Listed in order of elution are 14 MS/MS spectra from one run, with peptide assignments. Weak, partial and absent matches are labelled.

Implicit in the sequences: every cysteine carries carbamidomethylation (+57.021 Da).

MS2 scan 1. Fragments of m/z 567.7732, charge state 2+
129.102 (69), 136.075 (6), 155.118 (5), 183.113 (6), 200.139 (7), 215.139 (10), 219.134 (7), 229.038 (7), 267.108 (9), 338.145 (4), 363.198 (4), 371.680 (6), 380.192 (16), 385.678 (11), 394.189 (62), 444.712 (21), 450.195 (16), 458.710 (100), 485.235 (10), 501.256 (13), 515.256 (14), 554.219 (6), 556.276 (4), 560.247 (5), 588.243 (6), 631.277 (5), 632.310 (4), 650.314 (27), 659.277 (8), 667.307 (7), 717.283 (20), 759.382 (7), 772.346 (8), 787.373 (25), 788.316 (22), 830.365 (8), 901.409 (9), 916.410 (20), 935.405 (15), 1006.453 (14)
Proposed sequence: KAYSEAHEIS
Confidence in the match: 99%
Peak assignments: Imm-Y at 136.08, b2-NH3 at 183.11, b2 at 200.14, y2 at 219.13, int(HE) at 267.11, int(EAH) at 338.15, b3 at 363.20, int(HEI) at 380.19, b7-NH3++ at 385.68, b7++ at 394.19, b8-NH3++ at 450.20, b8++ at 458.71, y4 at 485.24, b9++ at 515.26, y5 at 556.28, b6-H2O at 632.31, b6 at 650.31, y6-H2O at 667.31, a7 at 759.38, y7 at 772.35, b7 at 787.37, b8 at 916.41, y8 at 935.41, y9 at 1006.45

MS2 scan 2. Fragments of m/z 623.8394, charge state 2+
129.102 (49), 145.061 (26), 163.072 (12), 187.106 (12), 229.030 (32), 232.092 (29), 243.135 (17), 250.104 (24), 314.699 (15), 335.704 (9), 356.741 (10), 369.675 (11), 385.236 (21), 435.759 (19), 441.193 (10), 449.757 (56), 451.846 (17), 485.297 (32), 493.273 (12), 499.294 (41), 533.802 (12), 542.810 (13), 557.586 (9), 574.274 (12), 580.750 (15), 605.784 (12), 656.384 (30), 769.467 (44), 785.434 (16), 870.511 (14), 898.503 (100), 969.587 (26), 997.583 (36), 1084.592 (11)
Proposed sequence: KRSGQVLEVSGS
Confidence in the match: 90%
Peak assignments: y2-H2O at 145.06, y2 at 163.07, int(VS) at 187.11, y3-H2O at 232.09, int(LE) at 243.14, y3 at 250.10, b7++ at 385.24, b8++ at 449.76, b9++ at 499.29, b10-H2O++ at 533.80, b10++ at 542.81, b6 at 656.38, b7 at 769.47, a8 at 870.51, b8 at 898.50, a9 at 969.59, b9 at 997.58

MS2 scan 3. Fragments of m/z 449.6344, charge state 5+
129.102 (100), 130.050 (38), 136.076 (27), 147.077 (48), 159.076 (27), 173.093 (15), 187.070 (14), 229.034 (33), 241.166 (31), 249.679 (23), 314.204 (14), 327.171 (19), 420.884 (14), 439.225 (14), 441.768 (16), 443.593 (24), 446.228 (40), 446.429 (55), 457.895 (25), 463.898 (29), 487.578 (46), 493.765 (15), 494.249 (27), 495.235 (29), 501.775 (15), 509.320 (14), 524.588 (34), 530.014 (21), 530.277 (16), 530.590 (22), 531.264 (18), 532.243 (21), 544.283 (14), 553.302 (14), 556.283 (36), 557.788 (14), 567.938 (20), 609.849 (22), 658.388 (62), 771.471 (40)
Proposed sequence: KRQLEEAEEEATRANASRR
Confidence in the match: 90%
Peak assignments: y11+++ at 420.88, parent-NH3^5 at 446.23, parent-NH3^5 isotope at 446.43, y12+++ at 463.90, y13+++ at 487.58, y9++ at 501.78, b4-NH3 at 509.32, y14+++ at 530.59, y10-NH3++ at 557.79

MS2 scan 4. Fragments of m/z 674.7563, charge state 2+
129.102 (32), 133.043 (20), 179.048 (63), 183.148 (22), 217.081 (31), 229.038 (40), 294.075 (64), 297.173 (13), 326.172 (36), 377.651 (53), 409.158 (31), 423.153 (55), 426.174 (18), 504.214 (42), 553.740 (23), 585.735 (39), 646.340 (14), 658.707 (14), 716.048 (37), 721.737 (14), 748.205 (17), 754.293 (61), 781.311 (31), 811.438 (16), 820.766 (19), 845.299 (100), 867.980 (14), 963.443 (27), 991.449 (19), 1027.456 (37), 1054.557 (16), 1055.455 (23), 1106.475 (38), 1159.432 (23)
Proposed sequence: [Acetyl]-M[Oxidation]HRDSCPLDC
Confidence in the match: 90%
Peak assignments: Imm-C(cam) at 133.04, y1 at 179.05, y2 at 294.08, int(PLD) at 326.17, b6++ at 423.15, y4 at 504.21, b9++ at 585.74, b6 at 845.30

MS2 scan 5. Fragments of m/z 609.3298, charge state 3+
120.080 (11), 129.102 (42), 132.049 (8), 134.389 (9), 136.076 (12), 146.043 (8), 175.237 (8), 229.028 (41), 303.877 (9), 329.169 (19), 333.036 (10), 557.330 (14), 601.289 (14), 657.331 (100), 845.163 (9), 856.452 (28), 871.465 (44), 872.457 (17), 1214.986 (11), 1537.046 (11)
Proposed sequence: KSELVANNVTLPAGEQR
Confidence in the match: 90%
Peak assignments: y6++ at 329.17, b5 at 557.33, y6 at 657.33, b8 at 856.45, y8 at 871.47

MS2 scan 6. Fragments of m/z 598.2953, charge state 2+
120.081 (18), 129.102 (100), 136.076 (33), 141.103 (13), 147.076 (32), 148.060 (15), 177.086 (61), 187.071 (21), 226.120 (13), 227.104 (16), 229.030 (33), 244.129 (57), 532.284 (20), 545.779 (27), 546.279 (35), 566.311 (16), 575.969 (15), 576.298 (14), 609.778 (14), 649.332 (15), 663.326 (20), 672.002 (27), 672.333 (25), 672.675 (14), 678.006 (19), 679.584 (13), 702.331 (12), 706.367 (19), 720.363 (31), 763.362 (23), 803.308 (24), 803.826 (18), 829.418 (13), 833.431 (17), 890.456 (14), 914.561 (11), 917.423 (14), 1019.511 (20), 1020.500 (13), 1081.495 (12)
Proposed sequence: KYIEDAIGESA
Confidence in the match: 99%
Peak assignments: Imm-Y at 136.08, y2 at 177.09, b5 at 649.33, b6 at 720.36, b7 at 833.43, b8 at 890.46, b9 at 1019.51

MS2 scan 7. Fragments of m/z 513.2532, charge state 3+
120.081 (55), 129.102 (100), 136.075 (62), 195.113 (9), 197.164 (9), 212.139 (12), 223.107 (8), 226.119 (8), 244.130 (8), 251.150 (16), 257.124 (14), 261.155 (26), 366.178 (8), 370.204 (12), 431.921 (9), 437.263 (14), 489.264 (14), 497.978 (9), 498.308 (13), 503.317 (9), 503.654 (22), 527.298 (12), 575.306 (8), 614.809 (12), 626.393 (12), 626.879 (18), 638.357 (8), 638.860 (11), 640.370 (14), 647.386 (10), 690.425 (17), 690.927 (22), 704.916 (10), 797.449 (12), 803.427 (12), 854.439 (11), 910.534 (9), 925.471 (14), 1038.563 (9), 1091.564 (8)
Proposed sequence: KDKADFCIIHYAG
Confidence in the match: 90%
Peak assignments: Imm-F at 120.08, Imm-Y at 136.08, b2-H2O at 226.12, b2 at 244.13, int(IIHY) at 527.30, b10++ at 614.81, b9 at 1091.56
Looks chimeric with: KLGAQLADLHLDNK (3+), giving y2 at 261.16, y4 at 489.26, b8 at 797.45, y7 at 854.44, b9 at 910.53, y8 at 925.47, y9 at 1038.56

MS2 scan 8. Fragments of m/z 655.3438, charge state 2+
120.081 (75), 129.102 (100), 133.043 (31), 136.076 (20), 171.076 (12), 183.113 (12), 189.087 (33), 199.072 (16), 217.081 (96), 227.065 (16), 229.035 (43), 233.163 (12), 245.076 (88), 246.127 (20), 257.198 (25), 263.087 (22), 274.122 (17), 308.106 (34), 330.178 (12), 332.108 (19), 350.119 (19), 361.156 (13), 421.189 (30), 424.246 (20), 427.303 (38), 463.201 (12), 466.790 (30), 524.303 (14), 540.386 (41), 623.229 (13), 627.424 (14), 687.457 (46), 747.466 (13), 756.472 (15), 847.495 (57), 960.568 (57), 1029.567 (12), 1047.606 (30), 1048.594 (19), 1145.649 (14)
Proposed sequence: KKAVLFCLSED
Confidence in the match: 99%
Peak assignments: Imm-F at 120.08, Imm-C(cam) at 133.04, int(SE-CO) at 189.09, int(SE-H2O) at 199.07, int(SE) at 217.08, y2-H2O at 245.08, int(CL-CO) at 246.13, b2 at 257.20, y2 at 263.09, int(CL) at 274.12, int(FC) at 308.11, y3-H2O at 332.11, y3 at 350.12, int(CLS) at 361.16, int(LFC) at 421.19, b7++ at 424.25, b4 at 427.30, y4 at 463.20, b9++ at 524.30, b5 at 540.39, y5 at 623.23, b6 at 687.46, b7 at 847.50, b8 at 960.57, b9 at 1047.61

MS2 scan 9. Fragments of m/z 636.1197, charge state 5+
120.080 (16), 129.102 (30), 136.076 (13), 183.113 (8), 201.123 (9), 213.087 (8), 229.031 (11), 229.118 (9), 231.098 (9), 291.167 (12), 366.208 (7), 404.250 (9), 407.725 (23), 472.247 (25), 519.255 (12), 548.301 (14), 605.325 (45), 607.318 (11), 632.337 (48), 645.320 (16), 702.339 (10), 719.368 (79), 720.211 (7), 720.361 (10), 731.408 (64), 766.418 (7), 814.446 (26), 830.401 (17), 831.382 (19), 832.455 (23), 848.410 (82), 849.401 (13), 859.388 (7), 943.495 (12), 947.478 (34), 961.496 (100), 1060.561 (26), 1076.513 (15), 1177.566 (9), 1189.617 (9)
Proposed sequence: KQQGLEENHELFSKSFISMEVPVMVVNG
Confidence in the match: 60%
Peak assignments: b2-H2O++ at 120.08, y5 at 519.26, b11-NH3++ at 645.32, y8 at 814.45, y9 at 943.50
Looks chimeric with: KGADFLVTEVENGGSLGSK (3+), giving y3 at 291.17, y4 at 404.25, y6 at 548.30, y7 at 605.33, b6 at 632.34, y8 at 719.37, b7 at 731.41, b8 at 832.46, y9 at 848.41, y10 at 947.48, b9 at 961.50, b10 at 1060.56, y12 at 1177.57, b11 at 1189.62

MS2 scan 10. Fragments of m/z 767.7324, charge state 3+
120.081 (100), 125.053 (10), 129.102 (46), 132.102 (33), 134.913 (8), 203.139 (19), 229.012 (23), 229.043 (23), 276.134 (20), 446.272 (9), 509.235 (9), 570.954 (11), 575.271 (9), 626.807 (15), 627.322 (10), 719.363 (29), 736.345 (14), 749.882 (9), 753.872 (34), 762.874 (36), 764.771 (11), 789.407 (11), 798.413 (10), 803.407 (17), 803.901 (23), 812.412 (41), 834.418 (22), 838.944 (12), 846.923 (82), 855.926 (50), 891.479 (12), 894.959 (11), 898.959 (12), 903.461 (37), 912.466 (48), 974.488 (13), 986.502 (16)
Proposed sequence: KAVTGYRDPYTGQSVSLFQAL
Confidence in the match: 90%
Peak assignments: Imm-F at 120.08, y1 at 132.10, y2 at 203.14, int(FQ) at 276.13, b13++ at 719.36, b14-H2O++ at 753.87, b14++ at 762.87, b15-H2O++ at 803.41, b15-NH3++ at 803.90, b15++ at 812.41, b16-H2O++ at 846.92, b16++ at 855.93, b8 at 891.48, b17-H2O++ at 903.46, b17++ at 912.47

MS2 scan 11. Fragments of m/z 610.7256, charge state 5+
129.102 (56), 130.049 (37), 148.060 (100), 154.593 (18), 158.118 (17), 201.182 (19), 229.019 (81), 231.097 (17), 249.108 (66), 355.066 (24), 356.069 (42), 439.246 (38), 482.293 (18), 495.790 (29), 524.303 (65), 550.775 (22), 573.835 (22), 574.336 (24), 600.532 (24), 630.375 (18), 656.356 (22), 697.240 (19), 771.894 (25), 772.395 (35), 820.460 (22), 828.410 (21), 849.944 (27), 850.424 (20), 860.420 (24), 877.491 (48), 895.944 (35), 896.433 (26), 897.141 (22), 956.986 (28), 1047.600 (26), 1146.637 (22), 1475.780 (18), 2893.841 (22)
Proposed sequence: KVAHALAEGLGVIACIGEKLDEREAGITE
Confidence in the match: 90%
Peak assignments: y1-H2O at 130.05, y1 at 148.06, y2-H2O at 231.10, y2 at 249.11, b9++ at 439.25, b10++ at 495.79, b11++ at 524.30, b12++ at 573.84, b12++ isotope at 574.34, b13++ at 630.38, y14-NH3++ at 771.89, y14-NH3++ isotope at 772.40, b8 at 820.46, y15++ at 860.42, b9 at 877.49, y16++ at 895.94, b11 at 1047.60

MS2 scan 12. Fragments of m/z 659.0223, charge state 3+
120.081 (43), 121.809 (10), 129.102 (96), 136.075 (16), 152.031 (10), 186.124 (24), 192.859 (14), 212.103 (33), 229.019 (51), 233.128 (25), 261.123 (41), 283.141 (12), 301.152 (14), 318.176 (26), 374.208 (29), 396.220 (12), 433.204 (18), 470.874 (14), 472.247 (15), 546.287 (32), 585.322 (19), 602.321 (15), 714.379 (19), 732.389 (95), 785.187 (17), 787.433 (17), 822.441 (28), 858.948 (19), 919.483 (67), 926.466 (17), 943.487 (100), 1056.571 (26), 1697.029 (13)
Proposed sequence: KLDLDFPNLPYLLDGKN
Confidence in the match: 99%
Peak assignments: Imm-F at 120.08, Imm-Y at 136.08, int(GK) at 186.12, int(PN) at 212.10, int(PY-CO) at 233.13, int(PY) at 261.12, y3-NH3 at 301.15, y3 at 318.18, int(LPY) at 374.21, y4 at 433.20, b8++ at 472.25, y5 at 546.29, b5 at 585.32, int(PYLLD) at 602.32, b6-H2O at 714.38, b6 at 732.39, y7 at 822.44, y8 at 919.48, b8-NH3 at 926.47, b8 at 943.49, b9 at 1056.57

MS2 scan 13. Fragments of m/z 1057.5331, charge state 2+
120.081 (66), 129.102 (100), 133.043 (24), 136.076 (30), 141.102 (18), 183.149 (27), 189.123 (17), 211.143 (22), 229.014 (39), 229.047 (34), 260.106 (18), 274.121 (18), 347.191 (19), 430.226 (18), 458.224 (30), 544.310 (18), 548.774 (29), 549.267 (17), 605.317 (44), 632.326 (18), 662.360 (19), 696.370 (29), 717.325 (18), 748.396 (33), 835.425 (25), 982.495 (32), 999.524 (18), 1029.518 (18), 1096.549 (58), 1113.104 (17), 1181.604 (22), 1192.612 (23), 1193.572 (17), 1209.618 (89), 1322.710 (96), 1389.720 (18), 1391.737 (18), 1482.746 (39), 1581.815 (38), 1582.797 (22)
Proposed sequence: KSVTQGFSFNILCVGETGIG
Confidence in the match: 99%
Peak assignments: Imm-F at 120.08, Imm-C(cam) at 133.04, y2 at 189.12, int(CV) at 260.11, int(LC) at 274.12, y4 at 347.19, y5-H2O at 458.22, b5 at 544.31, b10++ at 548.77, b11++ at 605.32, y7 at 632.33, b7 at 748.40, b8 at 835.43, b9 at 982.50, b10 at 1096.55, b11-NH3 at 1192.61, b11 at 1209.62, b12 at 1322.71, b13 at 1482.75, b14 at 1581.82

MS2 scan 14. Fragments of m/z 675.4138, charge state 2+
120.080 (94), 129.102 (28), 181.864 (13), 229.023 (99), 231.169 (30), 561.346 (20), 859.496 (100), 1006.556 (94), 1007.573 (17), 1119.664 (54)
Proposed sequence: KAYVVLGQFLVL
Confidence in the match: 90%
Peak assignments: Imm-F at 120.08, y2 at 231.17, b5 at 561.35, b8 at 859.50, b9 at 1006.56, b10 at 1119.66

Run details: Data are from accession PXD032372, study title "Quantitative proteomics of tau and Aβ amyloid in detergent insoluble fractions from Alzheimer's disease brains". Source species: Homo sapiens. Sarkosyl-insoluble pellets from frontal cortex of Alzheimer's disease brains were analysed by quantitative proteomics to measure amyloid-beta and tau peptides and their modifications. All runs are from AD brains; there is no control group. Experimental condition: material: frontal cortex; clinical group: Alzheimer's disease. Proteolysis was carried out with Lys-N. Mass spectrometer Orbitrap Eclipse, fragmentation HCD.